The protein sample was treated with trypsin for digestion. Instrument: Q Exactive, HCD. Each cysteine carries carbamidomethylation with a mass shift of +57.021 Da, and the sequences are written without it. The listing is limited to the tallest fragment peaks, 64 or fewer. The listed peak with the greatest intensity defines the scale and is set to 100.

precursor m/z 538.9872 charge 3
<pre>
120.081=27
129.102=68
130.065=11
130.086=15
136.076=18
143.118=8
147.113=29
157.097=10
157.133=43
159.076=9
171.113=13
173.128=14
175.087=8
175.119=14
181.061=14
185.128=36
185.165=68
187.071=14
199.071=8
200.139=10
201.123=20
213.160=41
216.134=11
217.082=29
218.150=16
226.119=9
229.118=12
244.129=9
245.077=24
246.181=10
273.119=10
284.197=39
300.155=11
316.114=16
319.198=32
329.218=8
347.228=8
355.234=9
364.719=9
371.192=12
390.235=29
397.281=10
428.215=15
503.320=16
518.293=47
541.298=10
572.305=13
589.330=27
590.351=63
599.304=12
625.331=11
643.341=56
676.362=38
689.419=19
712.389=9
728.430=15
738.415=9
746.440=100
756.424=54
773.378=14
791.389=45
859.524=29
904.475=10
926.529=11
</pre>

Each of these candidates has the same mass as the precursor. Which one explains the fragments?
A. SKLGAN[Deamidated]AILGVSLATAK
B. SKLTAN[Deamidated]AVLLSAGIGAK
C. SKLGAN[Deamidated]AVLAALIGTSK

A
The number of matched b and y ions is 15 for A, 4 for B and 7 for C.

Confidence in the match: highly likely, 95%
Peak labels:
129.102  y1-H2O
130.086  y1-NH3
147.113  y1
200.139  y2-H2O
201.123  y2-NH3
216.134  b2
218.150  y2
226.119  internal GVS-H2O
244.129  internal GVS
284.197  internal ILG
300.155  internal N[Deamidated]AI
319.198  y3
329.218  b3
355.234  internal AILG
364.719  y8-H2O^2
371.192  internal AN[Deamidated]AI
390.235  y4
503.320  y5
572.305  b6
590.351  y6
625.331  b7-H2O
643.341  b7
689.419  y7
728.430  y8-H2O
738.415  b8-H2O
746.440  y8
756.424  b8
859.524  y9
926.529  b10